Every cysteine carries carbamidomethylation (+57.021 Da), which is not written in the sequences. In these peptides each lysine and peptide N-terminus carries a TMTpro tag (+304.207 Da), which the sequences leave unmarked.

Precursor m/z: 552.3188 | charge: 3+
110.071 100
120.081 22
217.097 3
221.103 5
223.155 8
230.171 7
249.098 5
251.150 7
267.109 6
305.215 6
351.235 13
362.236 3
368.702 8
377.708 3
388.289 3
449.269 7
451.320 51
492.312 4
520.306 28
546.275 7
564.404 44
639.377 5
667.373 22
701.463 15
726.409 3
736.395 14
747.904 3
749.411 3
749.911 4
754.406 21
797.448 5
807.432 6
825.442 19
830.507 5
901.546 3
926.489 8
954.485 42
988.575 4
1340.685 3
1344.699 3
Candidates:
#1 GSAFSAEHLK - 0.99
Precursor mass error: +0.6 ppm
Share of listed intensity explained: 91%
Backbone bonds with an ion: 9 of 9
From protein: UV radiation resistance-associated gene protein (UVRAG, Q9P2Y5)
Neutral mass: 1653.935 Da
Identified fragments:
- 451.320: y1 +K
- 564.404: y2 +L
- 701.463: y3 +H
- 351.235: y3 2+
- 830.507: y4 +E
- 901.546: y5 +A
- 988.575: y6 +S
- 362.236: b1 +G
- 449.269: b2 +S
- 520.306: b3 +A
- 667.373: b4 +F
- 754.406: b5 +S
- 825.442: b6 +A
- 954.485: b7 +E
- 546.275: b8 2+ +H
- 736.395: b5-H2O
- 807.432: b6-H2O
- 492.312: a3
- 639.377: a4
- 726.409: a5
- 797.448: a6
- 926.489: a7
- 223.155: internal-HL-CO
- 249.098: internal-EH-H2O
- 251.150: internal-HL
- 267.109: internal-EH
- 110.071: imm(H)
- 120.081: imm(F)
- 305.215: tag ion

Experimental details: The origin of the sample is Homo sapiens. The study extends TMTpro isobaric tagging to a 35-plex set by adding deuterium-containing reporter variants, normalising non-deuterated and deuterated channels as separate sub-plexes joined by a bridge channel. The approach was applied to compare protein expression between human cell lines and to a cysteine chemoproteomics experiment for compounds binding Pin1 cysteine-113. Sample conditions: material: cells. The sample was digested using trypsin. How were the ions fragmented? By HCD.